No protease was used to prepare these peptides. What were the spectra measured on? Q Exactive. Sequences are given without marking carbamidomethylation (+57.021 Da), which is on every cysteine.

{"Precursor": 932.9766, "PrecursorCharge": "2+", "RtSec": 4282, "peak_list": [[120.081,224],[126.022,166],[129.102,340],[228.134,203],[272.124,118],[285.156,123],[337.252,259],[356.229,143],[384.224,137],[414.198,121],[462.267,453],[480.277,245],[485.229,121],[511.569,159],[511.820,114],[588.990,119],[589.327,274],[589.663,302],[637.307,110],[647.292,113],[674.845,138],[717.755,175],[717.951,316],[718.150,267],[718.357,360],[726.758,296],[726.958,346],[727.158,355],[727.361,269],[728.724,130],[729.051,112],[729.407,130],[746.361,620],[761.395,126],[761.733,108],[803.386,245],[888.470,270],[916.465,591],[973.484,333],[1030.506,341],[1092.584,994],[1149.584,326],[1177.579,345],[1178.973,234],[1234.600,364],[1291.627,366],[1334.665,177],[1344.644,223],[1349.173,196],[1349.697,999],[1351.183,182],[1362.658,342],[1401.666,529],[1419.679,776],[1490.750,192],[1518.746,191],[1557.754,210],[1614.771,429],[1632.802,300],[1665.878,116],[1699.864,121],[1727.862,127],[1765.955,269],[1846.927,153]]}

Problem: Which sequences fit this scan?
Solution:
- RGSMGTGVGLGGFGGAGVGGIT | 0.90

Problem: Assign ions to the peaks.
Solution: 120.081 [F immonium], 228.134 [GLG internal], 285.156 [GLGG internal], 637.307 [b15-H2O++], 647.292 [b7], 746.361 [b8], 803.386 [b9], 888.470 [a10], 916.465 [b10], 973.484 [b11], 1030.506 [b12], 1149.584 [a13], 1177.579 [b13], 1234.600 [b14], 1291.627 [b15], 1334.665 [a16], 1344.644 [b16-H2O], 1362.658 [b16], 1401.666 [b17-H2O], 1419.679 [b17], 1490.750 [a18], 1518.746 [b18], 1557.754 [b19-H2O], 1614.771 [b20-H2O], 1632.802 [b20], 1727.862 [b21-H2O]

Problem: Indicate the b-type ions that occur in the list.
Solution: b7, b8, b9, b10, b11, b12, b13, b14, b15, b16, b17, b18 and b20.

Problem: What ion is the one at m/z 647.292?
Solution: Ion b7 is the peak at m/z 647.292: the first 7 residues (RGSMGTG), charge 1+.

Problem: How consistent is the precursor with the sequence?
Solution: The calculated m/z is 932.9703, so the error is +6.7 ppm.

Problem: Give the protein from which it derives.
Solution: Keratin, type II cytoskeletal 8 (Krt8, P11679), residues 49 to 70.